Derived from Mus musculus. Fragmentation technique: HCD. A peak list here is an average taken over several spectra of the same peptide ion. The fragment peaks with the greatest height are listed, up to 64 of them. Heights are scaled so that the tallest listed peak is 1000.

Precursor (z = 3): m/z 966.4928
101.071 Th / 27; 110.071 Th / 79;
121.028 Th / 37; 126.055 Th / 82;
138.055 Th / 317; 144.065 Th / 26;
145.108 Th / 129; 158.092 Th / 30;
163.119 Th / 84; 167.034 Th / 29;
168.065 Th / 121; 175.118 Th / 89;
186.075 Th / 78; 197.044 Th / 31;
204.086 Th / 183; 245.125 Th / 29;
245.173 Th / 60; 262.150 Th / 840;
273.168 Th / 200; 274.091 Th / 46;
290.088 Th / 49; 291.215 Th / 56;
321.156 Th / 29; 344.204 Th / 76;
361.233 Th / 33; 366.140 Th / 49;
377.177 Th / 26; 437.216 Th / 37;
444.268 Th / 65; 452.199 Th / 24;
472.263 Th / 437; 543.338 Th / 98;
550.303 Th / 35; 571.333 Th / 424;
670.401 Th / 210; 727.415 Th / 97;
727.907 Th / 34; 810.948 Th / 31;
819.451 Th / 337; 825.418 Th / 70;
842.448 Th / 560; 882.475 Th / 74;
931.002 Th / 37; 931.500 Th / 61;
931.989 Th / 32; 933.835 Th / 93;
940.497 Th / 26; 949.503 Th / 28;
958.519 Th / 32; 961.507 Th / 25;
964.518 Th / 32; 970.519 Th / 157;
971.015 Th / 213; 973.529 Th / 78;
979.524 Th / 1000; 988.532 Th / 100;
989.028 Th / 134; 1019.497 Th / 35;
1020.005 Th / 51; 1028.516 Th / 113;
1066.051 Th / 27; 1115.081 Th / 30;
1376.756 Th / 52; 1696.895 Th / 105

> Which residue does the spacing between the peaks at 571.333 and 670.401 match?
The peaks are 99.068 apart, matching valine (V) with residue mass 99.068.

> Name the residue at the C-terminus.
It is arginine (R).

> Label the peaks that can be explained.
175.118 = y(1) +R, 262.150 = y(2) +S, 377.177 = y(3) +D, 973.529 = y(9), 819.451 = y(15)^2, 1028.516 = y(19)^2, 273.168 = b(1) +[iTRAQ4plex]-Q, 344.204 = b(2) +A, 472.263 = b(3) +Q, 571.333 = b(4) +V, 670.401 = b(5) +V, 727.415 = b(6) +G, 842.448 = b(7) +D, 158.092 = y(1)-17, 245.125 = y(2)-17, 882.475 = y(17)-98^2, 931.002 = y(18)-98^2, 979.524 = y(19)-98^2, 1020.005 = y(19)-17^2, 1115.081 = y(22)-98^2, 825.418 = b(7)-17, 245.173 = a(1), 444.268 = a(3), 543.338 = a(4), 933.835 = precursor-98^3, 101.071 = imm(Q), 145.108 = tag ion, 931.500 = y(18)-98^2 13C, 931.989 = y(18)-98^2 13C2

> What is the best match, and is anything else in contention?
[iTRAQ4plex]-QAQVVGDPPGS[Phospho]PSPVQRPTTLALDSR
Posterior probability: 98%
Other possibilities: none found